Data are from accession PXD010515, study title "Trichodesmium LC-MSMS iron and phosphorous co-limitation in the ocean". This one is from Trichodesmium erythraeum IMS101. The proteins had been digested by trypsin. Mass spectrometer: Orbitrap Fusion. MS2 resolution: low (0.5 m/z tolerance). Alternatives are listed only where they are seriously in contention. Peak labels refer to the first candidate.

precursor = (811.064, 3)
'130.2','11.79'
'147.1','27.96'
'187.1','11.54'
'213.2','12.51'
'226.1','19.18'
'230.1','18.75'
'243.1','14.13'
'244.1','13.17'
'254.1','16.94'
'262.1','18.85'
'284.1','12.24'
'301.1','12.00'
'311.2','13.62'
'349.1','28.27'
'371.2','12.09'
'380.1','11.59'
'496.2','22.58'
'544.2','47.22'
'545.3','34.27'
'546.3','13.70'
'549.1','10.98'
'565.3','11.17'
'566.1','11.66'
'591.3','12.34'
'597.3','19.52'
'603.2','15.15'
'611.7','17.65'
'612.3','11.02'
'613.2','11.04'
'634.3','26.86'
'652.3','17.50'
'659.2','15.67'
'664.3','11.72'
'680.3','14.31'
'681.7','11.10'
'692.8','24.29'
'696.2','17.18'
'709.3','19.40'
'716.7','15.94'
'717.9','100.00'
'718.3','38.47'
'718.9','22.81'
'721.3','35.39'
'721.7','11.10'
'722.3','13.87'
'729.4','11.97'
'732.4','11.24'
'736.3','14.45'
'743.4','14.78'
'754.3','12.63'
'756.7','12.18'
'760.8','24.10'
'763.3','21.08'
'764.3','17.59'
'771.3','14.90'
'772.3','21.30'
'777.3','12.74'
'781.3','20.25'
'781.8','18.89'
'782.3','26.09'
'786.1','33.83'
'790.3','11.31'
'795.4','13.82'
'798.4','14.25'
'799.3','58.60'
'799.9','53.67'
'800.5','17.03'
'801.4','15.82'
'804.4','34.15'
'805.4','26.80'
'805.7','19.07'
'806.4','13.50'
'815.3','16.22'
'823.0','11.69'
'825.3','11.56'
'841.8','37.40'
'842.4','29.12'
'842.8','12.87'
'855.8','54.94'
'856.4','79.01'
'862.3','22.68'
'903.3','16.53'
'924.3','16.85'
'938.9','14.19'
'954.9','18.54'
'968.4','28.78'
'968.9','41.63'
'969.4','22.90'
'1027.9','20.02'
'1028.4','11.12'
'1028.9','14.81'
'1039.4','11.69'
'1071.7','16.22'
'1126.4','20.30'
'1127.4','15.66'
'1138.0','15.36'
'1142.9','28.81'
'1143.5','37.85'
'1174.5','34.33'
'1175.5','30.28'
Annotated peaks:
ion	m/z
y_1 +K	147.1
y_2 +D	262.1
y_3 +S	349.1
y_4 +F	496.2
y_6 +PQ	721.3
y_19++	1138.0
b_2 +RP	254.1
b_10++	611.7
b_12++ +PD	717.9
b_13++ +Y	799.3
b_14++ +I	856.4
b_16++ +PQ	968.9
b_19++ +FSD	1143.5
a_2	226.1
Possible identities:
1. RPPGWENTQRPDYIPQFSDK (99%)
Mods: none
Elemental formula: C109H159N31O33
Share of listed intensity explained: 24%
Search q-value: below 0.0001
Protein match: Uncharacterized protein (Tery_4300, Q10WS9)
Protein positions: 33-52
Species: Trichodesmium erythraeum
Observed mass: 2430.170 Da
Order not fixed by the main ion series: P3-R10, P11-D12, P15-Q16